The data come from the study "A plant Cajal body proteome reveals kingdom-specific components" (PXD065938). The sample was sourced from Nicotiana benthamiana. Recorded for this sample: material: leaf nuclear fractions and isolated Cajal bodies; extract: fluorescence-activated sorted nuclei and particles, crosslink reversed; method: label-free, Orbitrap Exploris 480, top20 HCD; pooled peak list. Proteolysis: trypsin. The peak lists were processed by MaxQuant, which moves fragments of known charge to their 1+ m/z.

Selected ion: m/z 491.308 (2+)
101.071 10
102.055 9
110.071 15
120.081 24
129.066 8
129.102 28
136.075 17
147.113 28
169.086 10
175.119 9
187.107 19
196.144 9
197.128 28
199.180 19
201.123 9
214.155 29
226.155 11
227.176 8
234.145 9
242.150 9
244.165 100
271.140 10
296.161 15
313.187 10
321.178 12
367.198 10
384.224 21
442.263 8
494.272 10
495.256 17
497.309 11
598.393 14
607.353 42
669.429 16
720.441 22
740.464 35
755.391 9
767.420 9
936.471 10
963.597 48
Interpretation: QLAAQLIPK
Match confidence: confident, 99%
Other possibilities: nothing close
Formula: C45H80N12O12; Share of listed intensity explained: 63%; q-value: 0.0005; Observed mass: 980.601 Da; Residues the ladder does not order: Q1-L2, Q5-I7
Assignments: 101.071 is a1 | 129.102 is y1-18 | 147.113 is y1 | 199.180 is int. LI-28 | 214.155 is a2 | 226.155 is y2-18 | 227.176 is int. LI | 242.150 is b2 | 244.165 is y2 | 271.140 is int. AAQ | 296.161 is b3-17 | 313.187 is b3 | 367.198 is b4-17 | 384.224 is b4 | 494.272 is b5-18 | 495.256 is b5-17 | 598.393 is y5 | 607.353 is b6-18 | 669.429 is y6 | 720.441 is b7-18 | 740.464 is y7